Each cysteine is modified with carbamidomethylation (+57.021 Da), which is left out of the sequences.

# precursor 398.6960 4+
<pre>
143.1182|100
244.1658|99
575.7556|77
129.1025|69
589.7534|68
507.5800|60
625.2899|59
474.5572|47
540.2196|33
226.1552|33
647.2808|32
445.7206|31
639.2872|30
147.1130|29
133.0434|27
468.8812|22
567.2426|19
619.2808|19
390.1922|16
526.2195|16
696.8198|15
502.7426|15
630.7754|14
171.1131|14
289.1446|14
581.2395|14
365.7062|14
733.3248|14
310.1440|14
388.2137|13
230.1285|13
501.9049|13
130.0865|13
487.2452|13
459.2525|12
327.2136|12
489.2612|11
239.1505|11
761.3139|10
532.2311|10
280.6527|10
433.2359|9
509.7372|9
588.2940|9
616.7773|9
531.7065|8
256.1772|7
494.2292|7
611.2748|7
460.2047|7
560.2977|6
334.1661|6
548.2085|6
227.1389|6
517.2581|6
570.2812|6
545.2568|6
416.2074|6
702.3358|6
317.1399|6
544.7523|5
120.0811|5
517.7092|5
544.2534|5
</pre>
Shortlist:
1. AVRCTNCARCVPK 99%
Cleavages seen: 10 of 12 | Protein match: 40S ribosomal protein S26 (LOC113503792, A0A7E5WLS0) | Location: 55-67 | Taxon: Trichoplusia ni | Cleavage: one end was not made by the enzyme | Residues whose order the peaks leave open: A8-R9, C10-V11
Fragment ions: 147.1130 is y1 | 244.1658 is y2 | 365.7062 is y6²⁺ | 445.7206 is y7²⁺ | 502.7426 is y8²⁺ | 474.5572 is y11³⁺ | 507.5800 is y12³⁺ | 171.1131 is b2 | 327.2136 is b3 | 487.2452 is b4 | 588.2940 is b5 | 702.3358 is b6 | 545.2568 is b9²⁺ | 129.1025 is y1-H2O | 130.0865 is y1-NH3 | 226.1552 is y2-H2O | 227.1389 is y2-NH3 | 494.2292 is y8-NH3²⁺ | 544.7523 is y9-NH3²⁺ | 570.2812 is b5-H2O | 143.1182 is a2 | 459.2525 is a4 | 560.2977 is a5 | 416.2074 is int(VRC) | 517.2581 is int(VRCT) | 532.2311 is int(RCTN) | 548.2085 is int(CARC) | 133.0434 is immonium C(cam)

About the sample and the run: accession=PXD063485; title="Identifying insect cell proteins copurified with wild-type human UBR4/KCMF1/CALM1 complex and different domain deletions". Species sampled: Trichoplusia ni. The sample: strain: High Five cells; material: purified recombinant human UBR4/KCMF1/CALM1 complex with copurified insect proteins; extract: HisTrap affinity and size-exclusion purification. The proteins were cleaved with Asp-N. Peptides were fragmented with HCD and the spectra were recorded on Orbitrap Exploris 480.